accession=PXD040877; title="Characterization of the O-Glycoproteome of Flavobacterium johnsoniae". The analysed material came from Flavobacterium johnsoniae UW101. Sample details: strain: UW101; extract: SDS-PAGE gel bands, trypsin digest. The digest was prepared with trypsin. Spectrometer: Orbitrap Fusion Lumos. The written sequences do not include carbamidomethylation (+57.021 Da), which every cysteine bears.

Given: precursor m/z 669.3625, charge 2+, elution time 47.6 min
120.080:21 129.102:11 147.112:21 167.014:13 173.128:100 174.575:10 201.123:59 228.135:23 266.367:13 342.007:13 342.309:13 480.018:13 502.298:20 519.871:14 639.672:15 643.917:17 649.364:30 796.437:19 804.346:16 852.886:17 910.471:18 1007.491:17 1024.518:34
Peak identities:
147.112,y1 +K
502.298,y4 +NQL
649.364,y5 +F
796.437,y6 +F
910.471,y7 +N
1024.518,y8 +N
201.123,b2 +SI
129.102,y1-H2O
1007.491,y8-NH3
173.128,a2
228.135,int IN
120.080,imm. F
Top hit: SIINNFFNQLK [almost certain]
Calculated monoisotopic mass: 1336.7139 Da; Mass error: -2.6 ppm; Share of listed intensity explained: 71%; Cleavages seen: 7 of 10; Protein match: KAP P-loop domain protein (Fjoh_2126, A5FI21); Residues: 273-283; Residues whose order the peaks leave open: S1-I2, N8-L10